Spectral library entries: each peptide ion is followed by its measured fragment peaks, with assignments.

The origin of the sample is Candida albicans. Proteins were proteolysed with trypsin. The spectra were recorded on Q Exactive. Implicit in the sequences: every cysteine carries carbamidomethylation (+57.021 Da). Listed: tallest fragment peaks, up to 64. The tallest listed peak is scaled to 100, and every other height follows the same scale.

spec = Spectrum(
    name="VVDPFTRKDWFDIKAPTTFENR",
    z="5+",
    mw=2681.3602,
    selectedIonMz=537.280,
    mzs=[185.092, 187.108, 199.144, 201.123, 217.134, 221.130, 229.119, 276.167, 289.162, 299.061, 314.171, 333.189, 345.227, 375.236, 400.195, 415.039, 418.205, 450.698, 458.311, 522.303, 532.280, 559.361, 565.273, 588.555, 617.322, 622.319, 648.401, 666.320, 672.440, 697.365, 703.379, 705.375, 718.387, 761.478, 767.369, 780.406, 802.399, 810.918, 819.509, 846.420, 849.411, 864.420, 866.436, 917.460, 935.459, 995.468, 1013.483, 1050.556, 1063.544, 1077.553, 1096.534, 1165.591, 1167.592, 1176.624, 1193.566, 1194.596, 1306.663, 1487.785, 1505.792, 1516.809, 1655.811, 2316.611, 2352.240, 2369.226],
    intensities=[7, 9, 12, 16, 7, 7, 11, 11, 32, 36, 7, 9, 7, 34, 9, 10, 50, 8, 7, 22, 7, 29, 55, 12, 8, 8, 21, 47, 13, 9, 6, 9, 12, 24, 28, 16, 7, 8, 16, 19, 7, 95, 12, 7, 43, 17, 18, 8, 13, 10, 8, 14, 23, 11, 60, 11, 34, 23, 54, 11, 9, 6, 27, 100],
    label=["", "", "b(2)", "int DI-CO", "", "", "int DI", "", "y(2)", "", "b(3)", "", "", "", "y(3)-H2O", "", "y(3)", "", "", "", "y(9)²⁺", "", "y(4)", "", "", "", "", "y(5)", "", "", "", "", "", "", "y(6)", "", "", "", "", "", "", "y(7)", "", "", "y(8)", "", "", "b(18)-H2O²⁺", "y(9)", "", "", "", "", "", "", "", "", "", "", "", "", "", "", ""]
)
Certainty: 99%

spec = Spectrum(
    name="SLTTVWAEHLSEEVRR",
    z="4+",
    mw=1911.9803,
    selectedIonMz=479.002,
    mzs=[136.076, 141.102, 143.118, 147.112, 157.097, 159.091, 159.112, 173.115, 173.129, 175.119, 185.091, 185.164, 187.086, 187.108, 187.144, 197.129, 199.181, 200.139, 201.124, 203.102, 210.149, 215.648, 226.120, 229.118, 231.113, 235.107, 239.114, 246.182, 249.160, 256.202, 261.134, 272.173, 280.481, 284.161, 300.171, 334.759, 354.238, 398.292, 444.747, 452.312, 470.338, 471.245, 504.257, 546.325, 561.286, 594.301, 603.460, 629.387, 659.411, 698.352, 712.516, 744.409, 747.441, 756.401, 756.890, 812.599, 845.494, 1025.555, 1154.597, 1225.631, 1394.693, 1411.706, 1510.792, 1797.858],
    intensities=[13, 4, 2, 6, 4, 8, 3, 4, 53, 9, 7, 9, 4, 8, 4, 2, 4, 4, 14, 5, 8, 5, 2, 3, 2, 3, 3, 3, 4, 2, 2, 5, 4, 5, 4, 3, 4, 4, 4, 3, 9, 5, 3, 8, 4, 5, 4, 6, 15, 4, 5, 27, 6, 5, 5, 9, 7, 24, 17, 64, 26, 100, 31, 7],
    label=["", "", "", "", "", "imm W", "", "", "a(2)", "y(1)", "int TT-H2O", "", "", "", "", "", "", "", "b(2)", "int TT", "", "y(3)²⁺", "", "int EV", "", "", "", "", "", "", "", "", "", "b(3)-H2O", "", "", "", "", "y(7)²⁺", "", "", "y(11)³⁺", "y(12)³⁺", "", "", "", "", "", "", "", "", "", "", "", "", "", "", "y(8)", "y(9)", "b(11)", "y(11)-NH3", "y(11)", "y(12)", ""]
)
Certainty: 99%

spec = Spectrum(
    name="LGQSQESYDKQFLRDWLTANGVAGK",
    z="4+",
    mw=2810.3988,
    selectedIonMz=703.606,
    mzs=[199.181, 201.124, 204.135, 211.145, 212.104, 216.099, 227.176, 244.167, 260.198, 275.172, 299.174, 397.211, 431.263, 545.307, 616.339, 656.401, 717.389, 816.431, 819.452, 820.466, 824.447, 838.433, 838.953, 875.435, 897.951, 900.114, 947.566, 948.435, 1027.526, 1035.533, 1041.547, 1042.034, 1051.538, 1061.523, 1070.531, 1076.567, 1081.660, 1140.588, 1149.576, 1174.589, 1257.119, 1259.665, 1287.681, 1400.763, 1467.696, 1547.830, 1580.783, 1660.888, 1679.862, 1718.881, 1803.987, 1831.945, 1908.924, 1919.034, 2169.110, 2248.198, 2298.166, 2408.207, 2409.209, 2513.260, 2625.303, 2663.308, 2680.319, 2698.327],
    intensities=[33, 11, 27, 15, 9, 14, 12, 9, 10, 31, 7, 10, 13, 16, 16, 29, 28, 15, 8, 8, 7, 22, 9, 19, 11, 10, 8, 13, 10, 9, 17, 7, 11, 15, 7, 10, 8, 18, 21, 29, 13, 9, 26, 9, 30, 19, 52, 17, 15, 23, 40, 43, 36, 35, 68, 29, 37, 15, 38, 100, 28, 18, 36, 63],
    label=["", "", "y(2)", "", "", "int QS", "", "", "", "y(3)", "b(3)", "", "y(5)", "y(6)", "y(7)", "", "y(8)", "", "", "", "", "", "", "", "", "y(24)³⁺", "", "", "", "", "y(18)²⁺", "", "", "", "", "", "", "y(20)-H2O²⁺", "y(20)²⁺", "", "y(22)²⁺", "", "y(12)", "y(13)", "", "y(14)", "", "", "", "", "y(16)", "", "", "y(17)", "y(19)", "", "y(20)", "y(21)-H2O", "y(21)-NH3", "y(22)", "", "", "y(24)-H2O", "y(24)"]
)
Certainty: 99%

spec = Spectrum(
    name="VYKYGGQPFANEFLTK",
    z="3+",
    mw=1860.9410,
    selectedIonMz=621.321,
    mzs=[129.103, 130.086, 136.076, 143.118, 147.113, 159.077, 173.128, 175.119, 181.097, 186.086, 187.108, 187.144, 201.123, 204.135, 215.139, 217.134, 235.145, 244.094, 248.161, 258.145, 261.157, 315.132, 329.188, 361.245, 372.189, 390.195, 391.158, 406.170, 417.249, 430.208, 466.274, 489.250, 498.250, 506.275, 508.316, 517.245, 521.506, 534.269, 554.306, 562.274, 570.218, 656.374, 697.327, 751.405, 773.425, 779.387, 783.443, 785.431, 796.402, 797.396, 817.440, 822.437, 859.424, 890.477, 914.503, 952.475, 969.505, 990.915, 1024.521, 1025.539, 1066.554, 1203.643, 1536.212, 1620.778],
    intensities=[96, 23, 100, 20, 29, 13, 30, 18, 10, 10, 12, 19, 19, 10, 14, 27, 30, 10, 16, 11, 16, 12, 9, 15, 11, 10, 11, 14, 10, 12, 10, 13, 14, 12, 27, 22, 11, 30, 12, 15, 10, 17, 16, 52, 18, 13, 17, 13, 40, 28, 14, 86, 15, 17, 17, 17, 61, 17, 21, 18, 71, 16, 18, 25],
    label=["y(1)-H2O", "y(1)-NH3", "imm Y", "", "y(1)", "", "", "", "", "int GQ", "", "int LT-CO", "", "", "int LT", "", "a(2)", "int NE", "y(2)", "", "", "int ANE", "", "y(3)", "", "b(7)-NH3²⁺", "", "int YGGQ", "", "int GQPF", "", "", "", "", "y(4)", "", "", "", "b(4)", "", "", "", "", "y(6)", "", "b(7)-NH3", "", "", "b(7)", "", "", "y(7)", "", "", "", "y(8)-NH3", "y(8)", "", "", "", "y(9)", "", "", ""]
)
Certainty: 99%